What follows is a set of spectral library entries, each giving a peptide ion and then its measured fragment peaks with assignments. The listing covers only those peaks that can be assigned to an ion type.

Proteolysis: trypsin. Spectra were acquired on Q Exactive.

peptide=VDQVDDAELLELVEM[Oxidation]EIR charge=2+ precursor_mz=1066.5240
175.118:313 [y_1] 215.101:170 [b_2] 244.091:287 [int. DQ] 288.200:197 [y_2]
315.164:85 [a_3] 325.147:84 [b_3-H2O] 326.132:81 [b_3-NH3] 343.158:999 [b_3]
401.163:79 [int. VDDA] 414.231:90 [a_4] 417.243:102 [y_3] 431.136:93 [int. DDAE]
442.223:139 [b_4] 458.184:149 [int. DQVD] 500.279:87 [y_4-CH4SO] 564.276:151 [y_4]
629.323:146 [y_5-CH4SO] 654.268:69 [b_6-H2O] 693.318:356 [y_5] 728.389:191 [y_6-CH4SO]
792.385:305 [y_6] 854.348:69 [b_8-H2O] 872.351:121 [b_8] 905.472:246 [y_7]
970.514:272 [y_8-CH4SO] 985.440:116 [b_9] 1034.511:495 [y_8] 1083.599:382 [y_9-CH4SO]
1147.595:484 [y_9] 1196.674:225 [y_10-CH4SO] 1227.555:70 [b_11] 1260.679:412 [y_10]
1389.715:251 [y_11] 1396.752:160 [y_12-CH4SO] 1460.755:181 [y_12] 1511.787:118 [y_13-CH4SO]
1512.792:128 [y_13-CH4SO isotope] 1575.769:137 [y_13] 1626.805:347 [y_14-CH4SO] 1673.791:66 [y_14-NH3]
1690.809:329 [y_14] 1789.874:119 [y_15]
How sure: firm, 99%

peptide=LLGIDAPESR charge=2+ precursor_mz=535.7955
159.076:70 [int. DA-CO] 171.112:99 [int. LG] 175.118:375 [y_1] 187.070:78 [int. DA]
199.179:999 [a_2] 227.174:361 [b_2] 262.150:217 [y_2] 284.195:323 [b_3]
286.139:42 [int. GID] 471.218:92 [y_4-NH3] 488.241:234 [y_4] 559.280:664 [y_5]
674.304:595 [y_6] 844.410:981 [y_8] 957.498:41 [y_9]
How sure: firm, 99%